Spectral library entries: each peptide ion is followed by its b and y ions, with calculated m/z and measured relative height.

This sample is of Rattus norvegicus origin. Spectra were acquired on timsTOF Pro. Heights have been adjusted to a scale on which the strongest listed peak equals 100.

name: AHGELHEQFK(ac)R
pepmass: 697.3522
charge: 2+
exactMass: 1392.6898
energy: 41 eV
peakList:
  - {x: 209.103, y: 30, label: "b(2)"}
  - {x: 266.125, y: 36, label: "b(3)"}
  - {x: 345.224, y: 24, label: "y(2)"}
  - {x: 395.167, y: 53, label: "b(4)"}
  - {x: 492.293, y: 26, label: "y(3)"}
  - {x: 508.251, y: 48, label: "b(5)"}
  - {x: 620.352, y: 57, label: "y(4)"}
  - {x: 645.310, y: 30, label: "b(6)"}
  - {x: 749.394, y: 90, label: "y(5)"}
  - {x: 774.353, y: 17, label: "b(7)"}
  - {x: 886.453, y: 100, label: "y(6)"}
  - {x: 902.411, y: 10, label: "b(8)"}
  - {x: 999.537, y: 72, label: "y(7)"}
  - {x: 1049.480, y: 11, label: "b(9)"}
  - {x: 1128.580, y: 14, label: "y(8)"}
  - {x: 1185.601, y: 79, label: "y(9)"}
  - {x: 1219.585, y: 11, label: "b(10)"}
  - {x: 1322.660, y: 2, label: "y(10)"}

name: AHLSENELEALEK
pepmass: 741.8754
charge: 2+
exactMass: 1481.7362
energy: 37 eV
peakList:
  - {x: 209.103, y: 100, label: "b(2)"}
  - {x: 322.187, y: 69, label: "b(3)"}
  - {x: 389.239, y: 88, label: "y(3)"}
  - {x: 409.219, y: 84, label: "b(4)"}
  - {x: 460.277, y: 59, label: "y(4)"}
  - {x: 538.262, y: 79, label: "b(5)"}
  - {x: 702.403, y: 65, label: "y(6)"}
  - {x: 781.348, y: 74, label: "b(7)"}
  - {x: 831.446, y: 81, label: "y(7)"}
  - {x: 894.432, y: 77, label: "b(8)"}
  - {x: 945.489, y: 37, label: "y(8)"}
  - {x: 1074.531, y: 28, label: "y(9)"}
  - {x: 1094.511, y: 65, label: "b(10)"}
  - {x: 1161.563, y: 12, label: "y(10)"}
  - {x: 1207.595, y: 23, label: "b(11)"}
  - {x: 1274.647, y: 49, label: "y(11)"}

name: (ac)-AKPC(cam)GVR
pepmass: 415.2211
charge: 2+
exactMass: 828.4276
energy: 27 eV
peakList:
  - {x: 274.187, y: 2, label: "y(2)"}
  - {x: 331.209, y: 3, label: "y(3)"}
  - {x: 339.203, y: 2, label: "b(3)"}
  - {x: 491.239, y: 16, label: "y(4)"}
  - {x: 499.233, y: 2, label: "b(4)"}
  - {x: 556.255, y: 1, label: "b(5)"}
  - {x: 588.292, y: 100, label: "y(5)"}
  - {x: 655.323, y: 2, label: "b(6)"}
  - {x: 716.387, y: 2, label: "y(6)"}

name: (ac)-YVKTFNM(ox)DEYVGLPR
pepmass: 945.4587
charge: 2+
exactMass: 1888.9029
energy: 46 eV
peakList:
  - {x: 272.172, y: 32, label: "y(2)"}
  - {x: 385.256, y: 56, label: "y(3)"}
  - {x: 433.245, y: 98, label: "b(3)"}
  - {x: 442.277, y: 100, label: "y(4)"}
  - {x: 534.292, y: 55, label: "b(4)"}
  - {x: 541.346, y: 48, label: "y(5)"}
  - {x: 681.361, y: 53, label: "b(5)"}
  - {x: 704.409, y: 47, label: "y(6)"}
  - {x: 795.404, y: 38, label: "b(6)"}
  - {x: 833.452, y: 47, label: "y(7)"}
  - {x: 942.439, y: 62, label: "b(7)"}
  - {x: 948.479, y: 23, label: "y(8)"}
  - {x: 1095.514, y: 31, label: "y(9)"}
  - {x: 1186.509, y: 45, label: "b(9)"}
  - {x: 1209.557, y: 30, label: "y(10)"}
  - {x: 1356.625, y: 31, label: "y(11)"}
  - {x: 1457.673, y: 16, label: "y(12)"}

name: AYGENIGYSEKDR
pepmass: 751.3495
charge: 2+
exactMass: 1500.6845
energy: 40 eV
peakList:
  - {x: 235.108, y: 65, label: "b(2)"}
  - {x: 290.146, y: 78, label: "y(2)"}
  - {x: 292.129, y: 81, label: "b(3)"}
  - {x: 421.172, y: 53, label: "b(4)"}
  - {x: 535.215, y: 96, label: "b(5)"}
  - {x: 547.283, y: 54, label: "y(4)"}
  - {x: 634.315, y: 44, label: "y(5)"}
  - {x: 648.299, y: 82, label: "b(6)"}
  - {x: 705.320, y: 43, label: "b(7)"}
  - {x: 797.379, y: 55, label: "y(6)"}
  - {x: 854.400, y: 100, label: "y(7)"}
  - {x: 967.484, y: 33, label: "y(8)"}
  - {x: 1081.527, y: 8, label: "y(9)"}
  - {x: 1267.591, y: 8, label: "y(11)"}

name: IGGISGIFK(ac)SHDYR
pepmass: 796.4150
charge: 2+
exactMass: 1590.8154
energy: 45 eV
peakList:
  - {x: 228.134, y: 35, label: "b(3)"}
  - {x: 338.182, y: 63, label: "y(2)"}
  - {x: 428.250, y: 49, label: "b(5)"}
  - {x: 453.209, y: 51, label: "y(3)"}
  - {x: 485.272, y: 100, label: "b(6)"}
  - {x: 590.268, y: 40, label: "y(4)"}
  - {x: 598.356, y: 34, label: "b(7)"}
  - {x: 677.300, y: 65, label: "y(5)"}
  - {x: 745.424, y: 30, label: "b(8)"}
  - {x: 847.406, y: 59, label: "y(6)"}
  - {x: 994.474, y: 86, label: "y(7)"}
  - {x: 1002.562, y: 24, label: "b(10)"}
  - {x: 1107.558, y: 57, label: "y(8)"}
  - {x: 1139.621, y: 32, label: "b(11)"}
  - {x: 1164.580, y: 47, label: "y(9)"}
  - {x: 1251.612, y: 38, label: "y(10)"}
  - {x: 1254.648, y: 33, label: "b(12)"}
  - {x: 1364.696, y: 27, label: "y(11)"}
  - {x: 1421.717, y: 33, label: "y(12)"}

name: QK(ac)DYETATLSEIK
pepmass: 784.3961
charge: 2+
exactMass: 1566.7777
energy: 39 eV
peakList:
  - {x: 260.197, y: 51, label: "y(2)"}
  - {x: 299.171, y: 40, label: "b(2)"}
  - {x: 389.239, y: 23, label: "y(3)"}
  - {x: 414.198, y: 13, label: "b(3)"}
  - {x: 476.271, y: 100, label: "y(4)"}
  - {x: 577.262, y: 9, label: "b(4)"}
  - {x: 589.356, y: 62, label: "y(5)"}
  - {x: 690.403, y: 46, label: "y(6)"}
  - {x: 706.304, y: 19, label: "b(5)"}
  - {x: 761.440, y: 37, label: "y(7)"}
  - {x: 807.352, y: 30, label: "b(6)"}
  - {x: 862.488, y: 63, label: "y(8)"}
  - {x: 878.389, y: 24, label: "b(7)"}
  - {x: 979.437, y: 6, label: "b(8)"}
  - {x: 991.531, y: 32, label: "y(9)"}
  - {x: 1154.594, y: 13, label: "y(10)"}
  - {x: 1269.621, y: 5, label: "y(11)"}
  - {x: 1308.595, y: 24, label: "b(11)"}
  - {x: 1439.726, y: 27, label: "y(12)"}

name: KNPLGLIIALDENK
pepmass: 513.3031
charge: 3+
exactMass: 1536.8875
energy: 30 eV
peakList:
  - {x: 505.225, y: 32, label: "y(4)"}
  - {x: 510.303, y: 20, label: "b(5)"}
  - {x: 618.309, y: 50, label: "y(5)"}
  - {x: 623.388, y: 100, label: "b(6)"}
  - {x: 689.346, y: 65, label: "y(6)"}
  - {x: 736.472, y: 79, label: "b(7)"}
  - {x: 802.430, y: 49, label: "y(7)"}
  - {x: 849.556, y: 41, label: "b(8)"}

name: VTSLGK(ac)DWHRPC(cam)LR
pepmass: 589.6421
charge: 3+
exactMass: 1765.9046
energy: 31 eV
peakList:
  - {x: 288.155, y: 22, label: "b(3)"}
  - {x: 351.197, y: 51, label: "y(5) 2+"}
  - {x: 419.727, y: 37, label: "y(6) 2+"}
  - {x: 458.261, y: 16, label: "b(5)"}
  - {x: 512.767, y: 36, label: "y(7) 2+"}
  - {x: 545.286, y: 32, label: "y(4)"}
  - {x: 570.280, y: 74, label: "y(8) 2+"}
  - {x: 611.820, y: 49, label: "b(10) 2+"}
  - {x: 655.333, y: 69, label: "y(9) 2+"}
  - {x: 683.844, y: 100, label: "y(10) 2+"}
  - {x: 740.385, y: 43, label: "y(11) 2+"}
  - {x: 783.902, y: 89, label: "y(12) 2+"}
  - {x: 834.425, y: 81, label: "y(13) 2+"}
  - {x: 838.446, y: 20, label: "y(6)"}
  - {x: 1024.526, y: 19, label: "y(7)"}

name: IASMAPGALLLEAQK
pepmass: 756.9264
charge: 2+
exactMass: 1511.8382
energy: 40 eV
peakList:
  - {x: 346.208, y: 60, label: "y(3)"}
  - {x: 403.201, y: 64, label: "b(4)"}
  - {x: 474.238, y: 59, label: "b(5)"}
  - {x: 475.251, y: 51, label: "y(4)"}
  - {x: 588.335, y: 58, label: "y(5)"}
  - {x: 701.419, y: 43, label: "y(6)"}
  - {x: 814.503, y: 74, label: "y(7)"}
  - {x: 885.540, y: 57, label: "y(8)"}
  - {x: 942.562, y: 44, label: "y(9)"}
  - {x: 1039.615, y: 100, label: "y(10)"}
  - {x: 1110.652, y: 46, label: "y(11)"}
  - {x: 1241.692, y: 21, label: "y(12)"}